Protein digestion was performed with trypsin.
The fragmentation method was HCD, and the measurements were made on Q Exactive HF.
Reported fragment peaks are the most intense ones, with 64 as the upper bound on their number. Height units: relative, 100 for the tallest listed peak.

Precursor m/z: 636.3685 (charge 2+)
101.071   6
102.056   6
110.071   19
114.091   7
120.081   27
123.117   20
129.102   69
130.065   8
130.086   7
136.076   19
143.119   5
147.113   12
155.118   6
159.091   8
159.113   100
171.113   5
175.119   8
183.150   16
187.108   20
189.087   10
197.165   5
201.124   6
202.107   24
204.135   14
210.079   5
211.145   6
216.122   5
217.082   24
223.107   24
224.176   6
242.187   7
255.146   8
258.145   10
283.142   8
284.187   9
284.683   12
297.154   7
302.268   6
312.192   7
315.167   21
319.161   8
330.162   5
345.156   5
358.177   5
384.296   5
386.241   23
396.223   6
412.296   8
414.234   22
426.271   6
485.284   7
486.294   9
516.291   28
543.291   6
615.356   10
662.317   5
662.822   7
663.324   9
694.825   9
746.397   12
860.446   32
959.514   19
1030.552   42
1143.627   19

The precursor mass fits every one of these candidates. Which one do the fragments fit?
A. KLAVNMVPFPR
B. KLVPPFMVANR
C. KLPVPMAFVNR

A, namely KLAVNMVPFPR.

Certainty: confident
Explained peaks: {"y1": 175.12, "y4": 516.29, "y5": 615.36, "y6": 746.40, "y7": 860.45, "y8": 959.51, "y9": 1030.55, "y10": 1143.63, "b2": 242.19, "b4": 412.30, "y2-NH3": 255.15, "b2-H2O": 224.18, "a4": 384.30, "immonium F": 120.08}